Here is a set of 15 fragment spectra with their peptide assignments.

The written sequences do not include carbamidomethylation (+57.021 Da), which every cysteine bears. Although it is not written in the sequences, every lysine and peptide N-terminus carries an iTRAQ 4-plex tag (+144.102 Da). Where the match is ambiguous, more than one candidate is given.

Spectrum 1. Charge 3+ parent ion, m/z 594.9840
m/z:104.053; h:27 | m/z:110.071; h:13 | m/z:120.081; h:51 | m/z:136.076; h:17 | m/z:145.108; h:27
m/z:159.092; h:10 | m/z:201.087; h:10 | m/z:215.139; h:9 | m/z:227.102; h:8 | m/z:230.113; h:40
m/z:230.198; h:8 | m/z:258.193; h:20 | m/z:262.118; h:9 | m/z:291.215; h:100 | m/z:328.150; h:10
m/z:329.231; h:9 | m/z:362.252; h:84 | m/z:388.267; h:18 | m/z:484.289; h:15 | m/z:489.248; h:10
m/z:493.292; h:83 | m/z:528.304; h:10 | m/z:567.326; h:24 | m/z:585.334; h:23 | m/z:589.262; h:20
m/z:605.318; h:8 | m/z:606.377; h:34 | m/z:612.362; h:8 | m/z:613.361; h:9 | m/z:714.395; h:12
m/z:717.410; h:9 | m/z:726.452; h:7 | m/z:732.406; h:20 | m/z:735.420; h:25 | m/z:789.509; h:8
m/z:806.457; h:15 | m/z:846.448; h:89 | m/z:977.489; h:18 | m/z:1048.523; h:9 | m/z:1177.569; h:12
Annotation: immonium M at 104.053; immonium F at 120.081; cleaved tag at 145.108; internal AE at 201.087; internal PE at 227.102; a1 at 230.198; b1 at 258.193; internal FN at 262.118; y1 at 291.215; internal PET at 328.150; y2 at 362.252; b3 at 484.289; y3 at 493.292; b4-H2O at 567.326; b4 at 585.334; internal PETFN at 589.262; y4 at 606.377; b5-H2O at 714.395; y5-H2O at 717.410; b5 at 732.406; y5 at 735.420; y6 at 806.457; b6 at 846.448; b7 at 977.489; b8 at 1048.523; b9 at 1177.569
Top candidate: IPETFNMAEIMAK (99%)
Chemical formula: C74[13C]6H131N17[15N]2O22S2; Precursor mass error: +0.1 ppm; Explained intensity: 81%

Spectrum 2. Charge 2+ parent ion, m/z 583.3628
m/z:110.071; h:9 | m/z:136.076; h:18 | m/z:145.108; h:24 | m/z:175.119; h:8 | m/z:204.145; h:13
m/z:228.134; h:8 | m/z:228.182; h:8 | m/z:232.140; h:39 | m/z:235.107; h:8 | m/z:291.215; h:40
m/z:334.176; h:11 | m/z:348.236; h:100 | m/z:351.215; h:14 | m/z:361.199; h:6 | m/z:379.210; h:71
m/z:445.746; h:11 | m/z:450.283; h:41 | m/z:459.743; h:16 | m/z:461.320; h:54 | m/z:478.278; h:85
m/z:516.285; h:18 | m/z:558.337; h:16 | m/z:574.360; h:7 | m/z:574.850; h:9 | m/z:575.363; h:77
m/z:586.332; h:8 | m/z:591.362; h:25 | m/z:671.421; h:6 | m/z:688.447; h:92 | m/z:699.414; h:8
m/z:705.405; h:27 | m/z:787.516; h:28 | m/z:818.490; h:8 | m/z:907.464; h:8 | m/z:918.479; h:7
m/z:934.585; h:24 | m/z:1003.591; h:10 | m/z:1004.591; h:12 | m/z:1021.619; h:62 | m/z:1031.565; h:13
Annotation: cleaved tag at 145.108; a1 at 204.145; internal LN at 228.134; b1 at 232.140; y1 at 291.215; y2 at 348.236; a2 at 351.215; b2-H2O at 361.199; b2 at 379.210; a3 at 450.283; y3 at 461.320; b3 at 478.278; y4-NH3 at 558.337; prec-H2O^2+ at 574.360; prec-NH3^2+ at 574.850; y4 at 575.363; b4 at 591.362; y5-NH3 at 671.421; y5 at 688.447; b5 at 705.405; y6 at 787.516; b6 at 818.490; y7 at 934.585
Top candidate: SFVLNLGK (99%)
Chemical formula: C49[13C]6H92N12[15N]2O13; Precursor mass error: +0.0 ppm; Explained intensity: 78%

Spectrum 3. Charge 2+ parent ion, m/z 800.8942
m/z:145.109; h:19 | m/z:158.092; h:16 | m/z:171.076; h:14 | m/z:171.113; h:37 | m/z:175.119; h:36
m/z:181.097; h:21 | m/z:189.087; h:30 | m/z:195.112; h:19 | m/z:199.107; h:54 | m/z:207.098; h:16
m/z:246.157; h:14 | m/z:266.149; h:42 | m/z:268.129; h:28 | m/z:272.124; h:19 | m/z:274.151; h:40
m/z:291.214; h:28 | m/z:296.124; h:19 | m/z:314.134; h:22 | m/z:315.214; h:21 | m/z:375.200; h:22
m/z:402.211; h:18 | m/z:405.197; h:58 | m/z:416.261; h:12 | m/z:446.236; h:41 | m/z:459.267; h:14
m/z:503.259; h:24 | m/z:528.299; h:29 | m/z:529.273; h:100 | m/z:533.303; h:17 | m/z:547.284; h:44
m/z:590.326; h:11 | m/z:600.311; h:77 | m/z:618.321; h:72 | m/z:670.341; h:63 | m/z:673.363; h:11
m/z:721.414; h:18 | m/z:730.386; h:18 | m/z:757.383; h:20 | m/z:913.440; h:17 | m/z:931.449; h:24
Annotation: cleaved tag at 145.109; internal PT-CO at 171.113; internal PT-H2O at 181.097; y2-H2O at 189.087; internal PP at 195.112; internal PT at 199.107; y2 at 207.098; a1 at 246.157; internal PPA at 266.149; b1 at 274.151; internal PTD-H2O at 296.124; internal PTD at 314.134; b2 at 375.200; y4 at 405.197; b3 at 446.236; b4-H2O at 529.273; b4 at 547.284; a5 at 590.326; b5-H2O at 600.311; b5 at 618.321; y7 at 670.341; b8-H2O at 913.440; b8 at 931.449
Top candidate: ETATAPTDPPAPTST (99%)
Chemical formula: C65[13C]3H109N16[15N]O27; Precursor mass error: -0.7 ppm; Explained intensity: 72%

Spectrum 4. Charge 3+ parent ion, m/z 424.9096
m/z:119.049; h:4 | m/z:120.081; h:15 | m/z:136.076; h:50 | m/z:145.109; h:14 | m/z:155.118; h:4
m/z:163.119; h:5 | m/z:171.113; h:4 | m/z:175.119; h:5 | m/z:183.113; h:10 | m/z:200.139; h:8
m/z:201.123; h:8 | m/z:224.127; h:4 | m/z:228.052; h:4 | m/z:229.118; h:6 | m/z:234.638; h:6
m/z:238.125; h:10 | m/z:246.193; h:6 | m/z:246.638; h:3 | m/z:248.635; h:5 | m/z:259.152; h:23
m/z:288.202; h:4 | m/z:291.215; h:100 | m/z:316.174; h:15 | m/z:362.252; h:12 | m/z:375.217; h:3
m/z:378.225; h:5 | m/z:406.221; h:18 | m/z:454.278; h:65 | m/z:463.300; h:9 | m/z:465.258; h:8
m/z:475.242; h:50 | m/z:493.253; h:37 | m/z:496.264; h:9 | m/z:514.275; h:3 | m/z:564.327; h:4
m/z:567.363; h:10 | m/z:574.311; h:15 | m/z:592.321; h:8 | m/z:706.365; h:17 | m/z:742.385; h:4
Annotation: immonium F at 120.081; immonium Y at 136.076; cleaved tag at 145.109; b1 at 259.152; y1 at 291.215; a2 at 378.225; b2 at 406.221; y2 at 454.278; a3 at 465.258; b3-H2O at 475.242; b3 at 493.253; a4 at 564.327; y3 at 567.363; b4-H2O at 574.311; b4 at 592.321; b5 at 706.365
Top candidate: NFSVNLYK (99%)
Chemical formula: C54[13C]6H93N13[15N]2O15; Precursor mass error: -3.8 ppm; Explained intensity: 74%

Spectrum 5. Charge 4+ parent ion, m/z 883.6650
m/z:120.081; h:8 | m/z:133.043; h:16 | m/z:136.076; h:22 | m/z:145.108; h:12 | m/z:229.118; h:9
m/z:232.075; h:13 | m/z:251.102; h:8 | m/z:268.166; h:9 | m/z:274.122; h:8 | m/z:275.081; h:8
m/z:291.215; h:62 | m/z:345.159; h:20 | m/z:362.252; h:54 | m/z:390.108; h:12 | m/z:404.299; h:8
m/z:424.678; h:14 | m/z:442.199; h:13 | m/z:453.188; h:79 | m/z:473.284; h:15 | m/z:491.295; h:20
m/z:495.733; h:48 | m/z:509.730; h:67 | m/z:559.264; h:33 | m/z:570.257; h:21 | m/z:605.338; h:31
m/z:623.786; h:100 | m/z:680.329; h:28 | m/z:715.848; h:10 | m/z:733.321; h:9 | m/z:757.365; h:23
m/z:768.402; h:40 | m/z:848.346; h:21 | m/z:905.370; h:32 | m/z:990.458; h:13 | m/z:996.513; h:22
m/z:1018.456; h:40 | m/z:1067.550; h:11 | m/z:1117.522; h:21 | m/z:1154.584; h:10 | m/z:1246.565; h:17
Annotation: immonium C(cam) at 133.043; immonium Y at 136.076; cleaved tag at 145.108; internal VE at 229.118; internal CA at 232.075; internal IC at 274.122; internal CN at 275.081; y1 at 291.215; internal ICA at 345.159; y2 at 362.252; internal CND at 390.108; b5^2+ at 424.678; b2 at 442.199; b6^2+ at 453.188; y3-H2O at 473.284; y3 at 491.295; b7^2+ at 509.730; b8^2+ at 559.264; b3 at 570.257; y4 at 605.338; b9^2+ at 623.786; b10^2+ at 680.329; b11^2+ at 715.848; b4 at 733.321; b12-H2O^2+ at 757.365; y5 at 768.402; b5 at 848.346; b6 at 905.370; a7 at 990.458; y7 at 996.513; b7 at 1018.456; y8 at 1067.550; b8 at 1117.522; y9 at 1154.584; b9 at 1246.565
Top candidate: CHQYDGLVELATICALCNDSALDYNEAK (99%)
Chemical formula: C144[13C]6H235N39[15N]2O51S3; Precursor mass error: -1.4 ppm; Explained intensity: 92%

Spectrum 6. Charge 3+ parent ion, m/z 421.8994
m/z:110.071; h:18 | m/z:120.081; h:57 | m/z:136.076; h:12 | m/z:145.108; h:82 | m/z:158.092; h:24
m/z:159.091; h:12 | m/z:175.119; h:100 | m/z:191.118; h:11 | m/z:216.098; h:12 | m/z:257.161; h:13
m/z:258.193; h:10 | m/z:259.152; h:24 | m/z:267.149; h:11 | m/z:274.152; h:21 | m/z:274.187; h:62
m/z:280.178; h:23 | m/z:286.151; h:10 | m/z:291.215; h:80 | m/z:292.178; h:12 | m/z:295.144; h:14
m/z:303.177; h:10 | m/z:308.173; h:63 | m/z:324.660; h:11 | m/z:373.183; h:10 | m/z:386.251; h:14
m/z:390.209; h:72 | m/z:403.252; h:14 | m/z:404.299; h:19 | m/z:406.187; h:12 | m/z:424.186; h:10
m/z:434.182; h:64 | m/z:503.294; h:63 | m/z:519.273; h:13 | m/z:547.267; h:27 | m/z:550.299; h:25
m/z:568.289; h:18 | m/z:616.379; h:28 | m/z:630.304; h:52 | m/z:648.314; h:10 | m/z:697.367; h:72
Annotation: cleaved tag at 145.108; y1-NH3 at 158.092; y1 at 175.119; internal SQ at 216.098; b1 at 274.152; y2-NH3 at 286.151; y2 at 303.177; y3-NH3 at 373.183; y3 at 390.209; a2 at 406.187; b2 at 434.182; y4 at 503.294; a3 at 519.273; b3 at 547.267; y5 at 616.379; b4-H2O at 630.304; b4 at 648.314
Top candidate: ECLTLLSQR (99%)
Chemical formula: C50[13C]3H94N15[15N]O17S; Precursor mass error: -0.9 ppm; Explained intensity: 50%

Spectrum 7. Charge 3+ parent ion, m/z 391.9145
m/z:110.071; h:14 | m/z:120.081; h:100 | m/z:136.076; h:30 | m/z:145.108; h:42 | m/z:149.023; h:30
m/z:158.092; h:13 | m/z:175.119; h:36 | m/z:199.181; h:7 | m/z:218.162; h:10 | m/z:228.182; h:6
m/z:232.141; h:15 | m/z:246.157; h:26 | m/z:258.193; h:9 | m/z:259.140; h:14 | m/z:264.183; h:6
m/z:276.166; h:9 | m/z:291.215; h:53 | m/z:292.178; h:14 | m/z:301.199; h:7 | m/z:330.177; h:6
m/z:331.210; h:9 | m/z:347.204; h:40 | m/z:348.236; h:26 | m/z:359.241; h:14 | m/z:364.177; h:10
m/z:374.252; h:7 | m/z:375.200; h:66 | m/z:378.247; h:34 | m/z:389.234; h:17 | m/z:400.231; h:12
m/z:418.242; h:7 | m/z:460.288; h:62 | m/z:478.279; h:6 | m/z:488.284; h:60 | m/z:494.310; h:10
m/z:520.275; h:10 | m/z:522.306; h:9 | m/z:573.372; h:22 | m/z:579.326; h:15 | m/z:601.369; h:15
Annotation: cleaved tag at 145.108; y1-NH3 at 158.092; y1 at 175.119; a1 at 218.162; b1 at 246.157; y2-NH3 at 259.140; y2 at 276.166; y3-NH3 at 330.177; y3 at 347.204; b2 at 375.200; y4 at 460.288; b3 at 488.284; y5 at 573.372; b4 at 601.369
Top candidate: TEIIILATR (99%)
Chemical formula: C50[13C]3H96N13[15N]O15; Precursor mass error: -2.9 ppm; Explained intensity: 47%

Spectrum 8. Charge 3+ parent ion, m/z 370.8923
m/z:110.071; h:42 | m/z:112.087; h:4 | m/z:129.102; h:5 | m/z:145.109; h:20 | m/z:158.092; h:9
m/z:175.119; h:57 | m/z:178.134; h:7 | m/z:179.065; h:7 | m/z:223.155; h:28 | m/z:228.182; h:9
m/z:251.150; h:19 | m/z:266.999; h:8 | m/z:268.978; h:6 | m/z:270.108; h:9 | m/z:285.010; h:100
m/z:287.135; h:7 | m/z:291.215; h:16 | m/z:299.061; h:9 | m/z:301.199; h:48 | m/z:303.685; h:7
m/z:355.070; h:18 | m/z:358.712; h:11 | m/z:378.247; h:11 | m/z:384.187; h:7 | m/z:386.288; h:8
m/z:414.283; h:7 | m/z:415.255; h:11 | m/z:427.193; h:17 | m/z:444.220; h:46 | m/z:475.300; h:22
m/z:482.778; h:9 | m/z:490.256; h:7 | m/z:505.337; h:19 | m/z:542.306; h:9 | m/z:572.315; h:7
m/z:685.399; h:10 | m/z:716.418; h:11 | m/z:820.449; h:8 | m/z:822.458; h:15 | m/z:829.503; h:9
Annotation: immonium H at 110.071; immonium R-NH3 at 112.087; cleaved tag at 145.109; y1-NH3 at 158.092; y1 at 175.119; internal PGD at 270.108; y5^2+ at 358.712; y6^2+ at 415.255; y4-NH3 at 427.193; y4 at 444.220; internal KPGD at 542.306; y5 at 716.418; y6 at 829.503
Top candidate: HLKPGDR (99%)
Chemical formula: C43[13C]6H83N15[15N]2O12; Precursor mass error: +0.1 ppm; Explained intensity: 38%

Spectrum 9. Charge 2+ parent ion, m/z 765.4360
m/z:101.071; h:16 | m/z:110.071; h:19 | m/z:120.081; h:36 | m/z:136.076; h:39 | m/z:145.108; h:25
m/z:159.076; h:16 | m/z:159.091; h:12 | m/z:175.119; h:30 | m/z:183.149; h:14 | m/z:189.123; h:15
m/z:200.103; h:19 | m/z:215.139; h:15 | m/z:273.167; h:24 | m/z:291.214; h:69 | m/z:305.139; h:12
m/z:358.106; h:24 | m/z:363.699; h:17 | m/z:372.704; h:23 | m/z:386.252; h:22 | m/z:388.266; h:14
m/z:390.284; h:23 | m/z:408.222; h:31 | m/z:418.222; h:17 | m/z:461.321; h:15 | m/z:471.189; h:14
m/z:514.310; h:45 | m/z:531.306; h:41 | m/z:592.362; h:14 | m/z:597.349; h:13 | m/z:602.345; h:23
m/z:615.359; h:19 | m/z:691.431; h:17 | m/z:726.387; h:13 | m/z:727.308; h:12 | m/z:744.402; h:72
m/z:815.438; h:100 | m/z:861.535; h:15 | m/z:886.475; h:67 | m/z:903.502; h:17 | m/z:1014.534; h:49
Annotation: immonium Q at 101.071; cleaved tag at 145.108; internal TG at 159.076; y2 at 189.123; internal AQ at 200.103; internal LT at 215.139; b1 at 273.167; b2 at 386.252; b3 at 514.310; b4-H2O at 597.349; b4 at 615.359; b5-H2O at 726.387; b5 at 744.402; b6 at 815.438; b7 at 886.475; b8 at 1014.534
Top candidate: QIQTEAAQLLTGL (99%)
Chemical formula: C64[13C]3H116N17[15N]O22; Precursor mass error: -0.5 ppm; Explained intensity: 49%

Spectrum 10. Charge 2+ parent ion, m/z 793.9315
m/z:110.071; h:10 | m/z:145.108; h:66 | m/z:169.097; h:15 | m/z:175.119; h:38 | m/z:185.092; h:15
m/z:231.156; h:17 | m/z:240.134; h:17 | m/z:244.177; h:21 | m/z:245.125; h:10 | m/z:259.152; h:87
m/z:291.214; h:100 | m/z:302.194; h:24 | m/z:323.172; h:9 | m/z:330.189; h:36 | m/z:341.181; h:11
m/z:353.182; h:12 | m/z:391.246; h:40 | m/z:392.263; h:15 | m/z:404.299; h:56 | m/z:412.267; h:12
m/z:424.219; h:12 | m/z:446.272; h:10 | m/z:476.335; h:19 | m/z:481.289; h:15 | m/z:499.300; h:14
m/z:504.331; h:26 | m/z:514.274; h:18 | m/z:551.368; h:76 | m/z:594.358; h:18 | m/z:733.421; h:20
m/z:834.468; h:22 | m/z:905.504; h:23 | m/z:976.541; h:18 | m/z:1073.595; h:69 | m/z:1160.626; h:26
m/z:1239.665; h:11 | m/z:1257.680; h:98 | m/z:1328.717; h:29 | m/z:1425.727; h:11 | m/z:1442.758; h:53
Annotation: cleaved tag at 145.108; internal AP at 169.097; y1 at 175.119; internal PS at 185.092; a1 at 231.156; internal PAA at 240.134; y2-NH3 at 245.125; b1 at 259.152; a2 at 302.194; b2 at 330.189; internal PAAT at 341.181; internal APSP at 353.182; internal PSPAA at 424.219; y4 at 446.272; b4 at 514.274; y7 at 733.421; y8 at 834.468; y9 at 905.504; y10 at 976.541; y11 at 1073.595; y12 at 1160.626; y13-H2O at 1239.665; y13 at 1257.680; y14 at 1328.717
Top candidate: NAPSPAATSSLAISR (99%)
Chemical formula: C64[13C]3H115N20[15N]O23; Precursor mass error: -3.9 ppm; Explained intensity: 59%

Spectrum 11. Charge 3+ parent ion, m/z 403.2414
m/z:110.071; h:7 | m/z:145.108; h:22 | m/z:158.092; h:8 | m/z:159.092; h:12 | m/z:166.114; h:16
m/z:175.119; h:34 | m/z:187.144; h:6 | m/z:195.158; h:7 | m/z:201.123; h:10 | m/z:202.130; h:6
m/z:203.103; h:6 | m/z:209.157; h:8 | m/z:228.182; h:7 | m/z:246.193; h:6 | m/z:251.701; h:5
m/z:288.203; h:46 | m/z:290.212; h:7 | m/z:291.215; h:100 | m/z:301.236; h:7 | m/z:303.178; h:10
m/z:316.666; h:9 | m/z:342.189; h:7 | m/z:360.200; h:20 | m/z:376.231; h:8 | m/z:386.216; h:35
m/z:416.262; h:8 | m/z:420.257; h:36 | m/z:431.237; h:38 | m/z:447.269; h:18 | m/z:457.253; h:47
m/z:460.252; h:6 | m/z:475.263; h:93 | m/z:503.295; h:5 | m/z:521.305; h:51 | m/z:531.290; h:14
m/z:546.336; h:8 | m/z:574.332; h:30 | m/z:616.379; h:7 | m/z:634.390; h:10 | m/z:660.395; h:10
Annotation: cleaved tag at 145.108; b1 at 202.130; internal TT at 203.103; y1 at 291.215; b2 at 303.178; a3 at 376.231; b3-H2O at 386.216; y2 at 420.257; a4 at 447.269; b4-H2O at 457.253; b4 at 475.263; y3-H2O at 503.295; y3 at 521.305; a5 at 546.336; b5 at 574.332; y4-H2O at 616.379; y4 at 634.390
Top candidate: GTTAVLTEK (99%)
Chemical formula: C47[13C]6H94N12[15N]2O17; Precursor mass error: -3.3 ppm; Explained intensity: 62%

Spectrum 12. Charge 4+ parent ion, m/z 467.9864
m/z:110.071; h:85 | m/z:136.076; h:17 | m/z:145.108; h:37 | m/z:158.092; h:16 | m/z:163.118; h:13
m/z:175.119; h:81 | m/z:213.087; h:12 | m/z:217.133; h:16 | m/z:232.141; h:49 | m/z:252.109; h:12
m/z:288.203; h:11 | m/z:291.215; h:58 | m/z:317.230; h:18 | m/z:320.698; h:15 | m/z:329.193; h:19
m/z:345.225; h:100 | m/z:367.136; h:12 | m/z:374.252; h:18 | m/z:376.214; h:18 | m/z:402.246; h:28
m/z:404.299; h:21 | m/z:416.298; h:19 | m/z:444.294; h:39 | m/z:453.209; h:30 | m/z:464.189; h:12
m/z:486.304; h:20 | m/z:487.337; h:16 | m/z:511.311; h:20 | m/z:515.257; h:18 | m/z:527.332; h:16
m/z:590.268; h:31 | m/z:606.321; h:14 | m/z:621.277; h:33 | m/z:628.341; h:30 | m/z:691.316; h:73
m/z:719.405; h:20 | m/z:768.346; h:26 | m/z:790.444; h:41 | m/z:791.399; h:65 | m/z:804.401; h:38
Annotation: immonium H at 110.071; immonium Y at 136.076; cleaved tag at 145.108; y1-NH3 at 158.092; y1 at 175.119; internal PD at 213.087; b1 at 232.141; internal NH at 252.109; a2 at 317.230; b2 at 345.225; internal DNH at 367.136; a3 at 416.298; b3 at 444.294; y3 at 453.209; internal PDNH at 464.189; b4-H2O at 527.332; y4 at 590.268; y5 at 691.316; y6 at 804.401
Top candidate: SLVTGPDNHITHYDR (90%)
Chemical formula: C78[13C]3H125N24[15N]O26; Precursor mass error: -7.1 ppm; Explained intensity: 57%

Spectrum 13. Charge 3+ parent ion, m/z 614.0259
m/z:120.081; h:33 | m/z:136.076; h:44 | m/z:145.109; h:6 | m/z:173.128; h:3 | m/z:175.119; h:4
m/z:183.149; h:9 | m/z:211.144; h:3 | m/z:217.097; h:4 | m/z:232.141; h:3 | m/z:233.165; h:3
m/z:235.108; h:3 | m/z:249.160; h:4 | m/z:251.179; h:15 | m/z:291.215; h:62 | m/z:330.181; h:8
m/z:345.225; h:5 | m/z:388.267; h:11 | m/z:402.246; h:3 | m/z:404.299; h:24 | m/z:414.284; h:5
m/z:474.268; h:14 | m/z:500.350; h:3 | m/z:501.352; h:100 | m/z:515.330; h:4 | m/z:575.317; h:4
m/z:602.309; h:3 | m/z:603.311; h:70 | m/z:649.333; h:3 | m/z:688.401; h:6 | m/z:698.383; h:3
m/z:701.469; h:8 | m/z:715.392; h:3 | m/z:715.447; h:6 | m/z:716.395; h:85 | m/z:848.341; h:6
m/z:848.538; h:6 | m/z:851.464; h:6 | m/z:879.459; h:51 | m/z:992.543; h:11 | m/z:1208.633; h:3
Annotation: immonium F at 120.081; immonium Y at 136.076; cleaved tag at 145.109; internal LP-CO at 183.149; internal LP at 211.144; internal FS-H2O at 217.097; b1 at 232.141; internal FS at 235.108; y3^2+ at 251.179; y1 at 291.215; b2 at 345.225; y2 at 404.299; b3 at 474.268; y3 at 501.352; a4 at 575.317; b4 at 603.311; a5 at 688.401; b5-H2O at 698.383; y5 at 701.469; b5 at 716.395; y6 at 848.538; a6 at 851.464; b6 at 879.459; b7 at 992.543; b9-H2O at 1208.633
Top candidate: SLEEIYLFSLPIK (99%)
Chemical formula: C83[13C]6H142N16[15N]2O23; Precursor mass error: -4.3 ppm; Explained intensity: 89%

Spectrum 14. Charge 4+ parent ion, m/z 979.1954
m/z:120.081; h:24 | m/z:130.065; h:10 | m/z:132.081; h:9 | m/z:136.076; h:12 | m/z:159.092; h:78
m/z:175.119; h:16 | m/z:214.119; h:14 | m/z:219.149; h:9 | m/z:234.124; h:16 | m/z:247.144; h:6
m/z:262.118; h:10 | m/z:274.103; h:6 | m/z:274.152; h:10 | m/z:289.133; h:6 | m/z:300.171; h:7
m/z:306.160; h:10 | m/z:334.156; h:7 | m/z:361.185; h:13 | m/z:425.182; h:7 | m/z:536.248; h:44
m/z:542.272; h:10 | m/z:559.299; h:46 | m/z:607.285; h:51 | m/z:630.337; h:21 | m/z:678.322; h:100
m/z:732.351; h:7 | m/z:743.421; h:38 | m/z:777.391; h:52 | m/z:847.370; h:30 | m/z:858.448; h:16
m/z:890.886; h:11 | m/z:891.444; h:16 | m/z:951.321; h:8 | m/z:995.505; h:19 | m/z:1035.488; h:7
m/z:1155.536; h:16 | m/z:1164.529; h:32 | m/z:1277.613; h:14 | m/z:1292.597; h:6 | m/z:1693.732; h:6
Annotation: immonium F at 120.081; immonium Y at 136.076; immonium W at 159.092; y1 at 175.119; internal VN at 214.119; internal FV-CO at 219.149; internal NF-CO at 234.124; internal FV at 247.144; internal NF at 262.118; internal SGE at 274.103; b1 at 274.152; internal LW at 300.171; internal WF-CO at 306.160; internal WF at 334.156; internal FVN at 361.185; internal NFY at 425.182; b3 at 536.248; y4-NH3 at 542.272; y4 at 559.299; b4 at 607.285; y5 at 630.337; b5 at 678.322; y6 at 743.421; b6 at 777.391; y14^2+ at 847.370; y7 at 858.448; y15^2+ at 890.886; y8 at 995.505; b9 at 1035.488; y9 at 1155.536; b10 at 1164.529; b11 at 1277.613; y10 at 1292.597; y14 at 1693.732
Top candidate: EFDAAVNSGELWFVNFYSPGCSHCHDLAPTWR (99%)
Chemical formula: C174[13C]3H245N46[15N]O51S2; Precursor mass error: -0.3 ppm; Explained intensity: 93%

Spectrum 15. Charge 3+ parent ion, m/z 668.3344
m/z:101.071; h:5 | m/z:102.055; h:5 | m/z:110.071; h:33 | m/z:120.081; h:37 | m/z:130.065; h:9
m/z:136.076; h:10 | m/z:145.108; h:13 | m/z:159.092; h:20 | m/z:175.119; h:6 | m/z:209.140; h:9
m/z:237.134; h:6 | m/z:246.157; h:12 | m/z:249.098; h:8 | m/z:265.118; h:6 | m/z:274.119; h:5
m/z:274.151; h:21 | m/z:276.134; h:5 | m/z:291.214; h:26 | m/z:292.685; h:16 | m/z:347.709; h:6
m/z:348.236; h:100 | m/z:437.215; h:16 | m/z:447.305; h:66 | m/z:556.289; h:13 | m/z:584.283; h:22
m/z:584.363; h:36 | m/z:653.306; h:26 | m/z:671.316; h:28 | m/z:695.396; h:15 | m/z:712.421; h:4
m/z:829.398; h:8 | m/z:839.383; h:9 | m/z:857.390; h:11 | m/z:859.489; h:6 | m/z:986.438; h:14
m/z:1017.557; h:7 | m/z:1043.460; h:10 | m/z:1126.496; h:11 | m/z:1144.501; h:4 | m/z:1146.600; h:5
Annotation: immonium Q at 101.071; immonium E at 102.055; immonium H at 110.071; immonium F at 120.081; immonium Y at 136.076; cleaved tag at 145.108; immonium W at 159.092; internal HV-CO at 209.140; internal HV at 237.134; a1 at 246.157; internal SW at 274.119; b1 at 274.151; internal FQ at 276.134; y1 at 291.214; y4^2+ at 292.685; y2 at 348.236; b2 at 437.215; y3 at 447.305; a3 at 556.289; b3 at 584.283; y4 at 584.363; b4-H2O at 653.306; b4 at 671.316; y5-NH3 at 695.396; y5 at 712.421; a5 at 829.398; b5-H2O at 839.383; b5 at 857.390; y6 at 859.489; b6 at 986.438; y8 at 1017.557; b7 at 1043.460; b8-H2O at 1126.496; b8 at 1144.501; y9 at 1146.600
Top candidate: EYFSWEGTFQHVGK (99%)
Chemical formula: C89[13C]6H131N21[15N]2O25; Precursor mass error: -0.7 ppm; Explained intensity: 95%

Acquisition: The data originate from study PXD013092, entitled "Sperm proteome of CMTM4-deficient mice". The material is from Mus musculus. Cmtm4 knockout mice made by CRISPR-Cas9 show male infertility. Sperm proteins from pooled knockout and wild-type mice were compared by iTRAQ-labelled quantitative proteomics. Conditions of this sample: material: sperm; itraq mix: Cmtm4 knockout and wild type. The protein sample was treated with trypsin for digestion. Mass spectrometer used: Q Exactive.